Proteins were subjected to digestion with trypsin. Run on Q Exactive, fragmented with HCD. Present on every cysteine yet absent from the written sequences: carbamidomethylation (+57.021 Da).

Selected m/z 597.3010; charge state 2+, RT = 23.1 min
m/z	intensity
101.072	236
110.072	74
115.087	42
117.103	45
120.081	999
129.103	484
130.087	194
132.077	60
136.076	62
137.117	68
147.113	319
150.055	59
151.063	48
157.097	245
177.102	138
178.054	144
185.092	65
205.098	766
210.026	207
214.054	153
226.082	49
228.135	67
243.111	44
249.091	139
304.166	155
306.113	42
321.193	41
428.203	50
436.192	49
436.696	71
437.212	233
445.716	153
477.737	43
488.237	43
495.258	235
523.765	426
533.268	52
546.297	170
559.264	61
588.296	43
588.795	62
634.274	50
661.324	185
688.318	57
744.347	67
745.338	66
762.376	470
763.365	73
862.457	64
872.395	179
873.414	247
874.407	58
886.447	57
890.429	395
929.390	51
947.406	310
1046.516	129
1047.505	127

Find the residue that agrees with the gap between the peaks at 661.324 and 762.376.
Difference 101.052, in line with threonine (T) (residue mass 101.048).

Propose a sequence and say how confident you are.
FGVQTDRQDK - confident

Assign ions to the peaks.
147.113 y1
546.297 y4
661.324 y5
762.376 y6
890.429 y7
445.716 y7²⁺
495.258 y8²⁺
1046.516 y9
523.765 y9²⁺
205.098 b2
304.166 b3
533.268 b5
1047.505 b9
129.103 y1-H2O
130.087 y1-NH3
745.338 y6-NH3
873.414 y7-NH3
437.212 y7-NH3²⁺
177.102 a2
588.296 p-H2O²⁺
588.795 p-NH3²⁺
157.097 internal-GV
228.135 internal-VQ
101.072 Imm-Q
120.081 Imm-F

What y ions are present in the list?
y1, y4, y5, y6, y7, y8 and y9.

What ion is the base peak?
Ion: Imm-F. m/z: 120.081. Corresponds to the immonium ion of phenylalanine.